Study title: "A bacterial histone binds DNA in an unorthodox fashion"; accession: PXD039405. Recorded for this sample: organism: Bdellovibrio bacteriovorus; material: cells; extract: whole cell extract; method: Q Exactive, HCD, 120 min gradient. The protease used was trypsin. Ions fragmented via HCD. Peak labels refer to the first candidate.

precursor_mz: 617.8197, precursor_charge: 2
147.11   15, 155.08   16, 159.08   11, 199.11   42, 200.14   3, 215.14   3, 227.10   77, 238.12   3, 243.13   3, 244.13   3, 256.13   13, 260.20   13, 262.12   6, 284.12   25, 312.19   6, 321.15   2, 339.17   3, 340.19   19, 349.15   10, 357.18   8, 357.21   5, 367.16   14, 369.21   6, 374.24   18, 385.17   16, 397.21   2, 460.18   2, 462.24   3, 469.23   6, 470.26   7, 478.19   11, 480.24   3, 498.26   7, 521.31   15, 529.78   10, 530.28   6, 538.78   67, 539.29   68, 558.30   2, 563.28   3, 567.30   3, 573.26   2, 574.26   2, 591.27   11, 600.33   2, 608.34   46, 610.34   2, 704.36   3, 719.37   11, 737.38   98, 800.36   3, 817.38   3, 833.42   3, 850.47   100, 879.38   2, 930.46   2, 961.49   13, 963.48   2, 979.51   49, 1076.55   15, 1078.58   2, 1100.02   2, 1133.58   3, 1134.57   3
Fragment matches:
ion	m/z
y(1) +K	147.11
y(2) +I	260.20
y(3) +N	374.24
y(4) +F	521.31
y(5) +S	608.34
y(6) +E	737.38
y(7) +I	850.47
y(8) +E	979.51
y(9)++ +P	538.78
y(10) +G	1133.58
y(10)++	567.30
b(2) +TG	159.08
b(3) +P	256.13
b(4) +E	385.17
b(5) +I	498.26
y(3)-NH3	357.21
y(6)-H2O	719.37
y(8)-H2O	961.49
y(9)-H2O++	529.78
b(3)-H2O	238.12
b(4)-H2O	367.16
b(5)-H2O	480.24
a(4)	357.18
a(5)	470.26
int GP	155.08
int PE-CO	199.11
int EI-CO	215.14
int PE	227.10
int EI	243.13
int FN	262.12
int GPE	284.12
int PEI	340.19
int SFN	349.15
int GPEI	397.21
int SFNI	462.24
int PEIE	469.23
y(9)++ M+1	539.29
Sequence: TGPEIESFNIK (confidence 99%)
Formula: C55H87N13O19
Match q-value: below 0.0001
Organism: Bdellovibrio bacteriovorus